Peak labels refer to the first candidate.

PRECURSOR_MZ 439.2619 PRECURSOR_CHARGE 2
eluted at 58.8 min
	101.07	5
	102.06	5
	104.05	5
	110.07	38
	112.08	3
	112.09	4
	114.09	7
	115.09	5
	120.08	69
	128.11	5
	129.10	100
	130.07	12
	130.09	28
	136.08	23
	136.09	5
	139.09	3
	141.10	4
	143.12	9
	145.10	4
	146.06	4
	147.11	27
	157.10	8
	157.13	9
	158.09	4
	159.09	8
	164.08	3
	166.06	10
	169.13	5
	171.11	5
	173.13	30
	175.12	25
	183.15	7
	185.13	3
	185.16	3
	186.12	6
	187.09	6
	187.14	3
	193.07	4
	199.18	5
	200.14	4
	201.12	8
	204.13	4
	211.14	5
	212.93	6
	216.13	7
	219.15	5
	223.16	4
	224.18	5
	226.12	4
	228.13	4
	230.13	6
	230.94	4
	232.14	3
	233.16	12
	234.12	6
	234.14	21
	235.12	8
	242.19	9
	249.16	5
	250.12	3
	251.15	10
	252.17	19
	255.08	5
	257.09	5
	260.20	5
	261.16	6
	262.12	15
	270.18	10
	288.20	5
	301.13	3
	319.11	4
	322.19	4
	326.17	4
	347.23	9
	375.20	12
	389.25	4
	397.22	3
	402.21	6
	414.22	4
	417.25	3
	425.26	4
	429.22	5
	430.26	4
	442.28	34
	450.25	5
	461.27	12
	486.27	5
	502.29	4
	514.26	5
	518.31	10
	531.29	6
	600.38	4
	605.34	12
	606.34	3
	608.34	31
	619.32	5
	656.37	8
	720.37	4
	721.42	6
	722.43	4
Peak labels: 147.11 = y1 +K, 234.14 = y2 +S, 347.23 = y3 +L, 461.27 = y4 +N, 608.34 = y5 +F, 157.10 = b1 +[Formyl]-K, 270.18 = b2 +L, 417.25 = b3 +F, 531.29 = b4 +N, 130.09 = y1-NH3, 216.13 = y2-H2O, 252.17 = b2-H2O, 514.26 = b4-NH3, 129.10 = a1, 242.19 = a2, 389.25 = a3, 430.26 = precursor-H2O^2, 375.20 = LFN internal, 120.08 = Imm-F
Proposed sequence: [Formyl]-KLFNLSK (85%); anything else (15%)
Modifications: formylation on the N-terminus; Backbone bonds with an ion: 6 of 6; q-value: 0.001; Organism: Homo sapiens; Order not fixed by the main ion series: none

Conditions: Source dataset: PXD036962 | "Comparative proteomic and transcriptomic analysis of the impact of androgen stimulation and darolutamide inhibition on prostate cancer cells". Derived from Homo sapiens. Experimental condition: strain: VCaP; material: prostate cancer cell line. Protein digestion was performed with trypsin. Instrument: Q Exactive Plus; fragmentation: HCD.